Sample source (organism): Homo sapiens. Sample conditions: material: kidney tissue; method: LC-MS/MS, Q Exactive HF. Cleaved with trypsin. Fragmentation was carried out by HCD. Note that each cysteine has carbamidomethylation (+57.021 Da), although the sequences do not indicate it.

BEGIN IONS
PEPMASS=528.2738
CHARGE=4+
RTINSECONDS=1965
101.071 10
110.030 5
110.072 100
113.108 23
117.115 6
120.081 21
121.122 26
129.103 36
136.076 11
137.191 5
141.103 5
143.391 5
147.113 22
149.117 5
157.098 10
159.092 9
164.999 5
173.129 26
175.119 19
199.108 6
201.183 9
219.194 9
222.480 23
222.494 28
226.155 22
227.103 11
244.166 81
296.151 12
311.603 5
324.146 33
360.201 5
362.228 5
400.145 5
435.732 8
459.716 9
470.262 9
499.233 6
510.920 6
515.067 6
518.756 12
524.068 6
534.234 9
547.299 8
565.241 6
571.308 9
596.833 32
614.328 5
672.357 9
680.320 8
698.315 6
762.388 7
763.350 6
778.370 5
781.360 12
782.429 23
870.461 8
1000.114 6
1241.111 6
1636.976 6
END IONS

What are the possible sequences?
- HWAEGVTHPPKPTTTPEPK	99%

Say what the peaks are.
ion	m/z
y1+	147.113
y2+	244.166
y4+	470.262
y5+	571.308
y6+	672.357
y8+	870.461
y8++	435.732
y11++	596.833
b2+	324.146
b6+	680.320
b7+	781.360
b8++	459.716
y1-H2O+	129.103
y2-H2O+	226.155
b7-H2O+	763.350
b9-H2O++	499.233
a2+	296.151
int. GV	157.098
int. PT	199.108
int. PE	227.103
Imm-H	110.072
Imm-W	159.092

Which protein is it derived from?
Macrophage mannose receptor 1 (MRC1, P22897), residues 627 to 645.

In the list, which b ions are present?
b2, b6, b7 and b8.

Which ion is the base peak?
m/z 110.072, ion Imm-H, the immonium ion of histidine.